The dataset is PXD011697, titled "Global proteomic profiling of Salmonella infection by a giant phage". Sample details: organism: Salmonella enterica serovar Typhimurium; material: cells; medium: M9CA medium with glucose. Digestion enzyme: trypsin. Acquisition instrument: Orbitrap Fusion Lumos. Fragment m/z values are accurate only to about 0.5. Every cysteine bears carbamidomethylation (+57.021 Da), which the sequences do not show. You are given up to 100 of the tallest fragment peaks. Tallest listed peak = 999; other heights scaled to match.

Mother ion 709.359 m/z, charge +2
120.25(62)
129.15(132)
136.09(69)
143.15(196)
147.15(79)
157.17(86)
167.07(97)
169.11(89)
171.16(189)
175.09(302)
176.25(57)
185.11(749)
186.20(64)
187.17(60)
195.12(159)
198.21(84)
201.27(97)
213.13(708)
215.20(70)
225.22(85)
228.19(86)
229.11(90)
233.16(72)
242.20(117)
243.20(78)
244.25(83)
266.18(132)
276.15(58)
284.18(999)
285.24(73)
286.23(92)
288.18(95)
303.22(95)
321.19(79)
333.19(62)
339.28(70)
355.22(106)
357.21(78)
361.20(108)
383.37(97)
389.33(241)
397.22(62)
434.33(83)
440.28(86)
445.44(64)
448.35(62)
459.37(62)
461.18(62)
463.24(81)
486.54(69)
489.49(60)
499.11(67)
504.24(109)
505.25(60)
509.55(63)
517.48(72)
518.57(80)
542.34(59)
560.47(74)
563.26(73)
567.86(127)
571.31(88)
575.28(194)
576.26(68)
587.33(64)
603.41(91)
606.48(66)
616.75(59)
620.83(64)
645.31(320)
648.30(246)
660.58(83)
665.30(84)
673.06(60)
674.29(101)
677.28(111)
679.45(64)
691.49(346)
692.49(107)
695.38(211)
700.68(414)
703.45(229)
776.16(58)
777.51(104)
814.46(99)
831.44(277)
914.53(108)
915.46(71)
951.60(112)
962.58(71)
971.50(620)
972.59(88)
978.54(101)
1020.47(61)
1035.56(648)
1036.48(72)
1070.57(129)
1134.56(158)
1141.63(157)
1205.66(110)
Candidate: (ac)-AVAVGM(ox)QQADTLR
Estimated probability: 80%
Labelled peaks: y1-H2O (157.17), y1 (175.09), a2 (185.11), b2-H2O (195.12), b2 (213.13), b3-H2O (266.18), b3 (284.18), y2 (288.18), a4 (355.22), b4 (383.37), y3 (389.33), b5 (440.28), y4 (504.24), y10^2+ (567.86), y5 (575.28), y5 isotope (576.26), b6 (587.33), y11^2+ (603.41), parent-H2O^2+ (700.68), y6 (703.45), y7-NH3 (814.46), y7 (831.44), b9 (914.53), b9 isotope (915.46), y8 (978.54), y9 (1035.56), y9 isotope (1036.48), y10 (1134.56), y11 (1205.66)